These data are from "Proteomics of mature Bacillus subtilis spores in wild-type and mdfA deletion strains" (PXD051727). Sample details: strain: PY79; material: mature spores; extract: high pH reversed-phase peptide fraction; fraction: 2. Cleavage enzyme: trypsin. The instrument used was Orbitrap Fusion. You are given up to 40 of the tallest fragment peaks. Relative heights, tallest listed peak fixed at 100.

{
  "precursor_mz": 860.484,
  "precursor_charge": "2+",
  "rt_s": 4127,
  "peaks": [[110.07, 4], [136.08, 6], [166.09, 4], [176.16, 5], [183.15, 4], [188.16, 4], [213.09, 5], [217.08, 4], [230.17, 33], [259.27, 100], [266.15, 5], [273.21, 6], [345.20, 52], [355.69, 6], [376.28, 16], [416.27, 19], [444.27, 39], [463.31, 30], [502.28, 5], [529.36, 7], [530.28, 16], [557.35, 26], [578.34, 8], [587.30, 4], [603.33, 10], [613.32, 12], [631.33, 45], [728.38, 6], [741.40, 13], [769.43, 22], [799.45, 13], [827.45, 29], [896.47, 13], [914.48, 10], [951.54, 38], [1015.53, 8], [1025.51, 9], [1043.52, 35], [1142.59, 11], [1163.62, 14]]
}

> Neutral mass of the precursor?
1718.953 Da, from (m/z − 1.00728) × 2.

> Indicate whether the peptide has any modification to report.
Yes. The peptide carries the following: a TMT 6/10/11-plex tag on the N-terminus, deamidation on N9 and a TMT 6/10/11-plex tag on K11.

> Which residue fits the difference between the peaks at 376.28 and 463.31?
Observed difference: 87.03. Matching residue: serine (S). Residue mass: 87.03.

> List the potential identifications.
[TMT6plex]-DVLPDPIYN[Deamidated]SK[TMT6plex] - 0.99

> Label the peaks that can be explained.
  136.08 imm Y
  213.09 int PD
  230.17 tag ion
  345.20 b1
  376.28 y1
  416.27 a2
  444.27 b2
  463.31 y2
  529.36 a3
  557.35 b3
  578.34 y3
  741.40 y4
  769.43 b5
  951.54 y6
  1163.62 y8

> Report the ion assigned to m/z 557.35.
Peak at m/z 557.35, assigned b3: the first 3 residues (DVL), charge 1+.

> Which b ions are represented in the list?
b1, b2, b3 and b5.

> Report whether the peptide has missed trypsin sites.
No site was missed.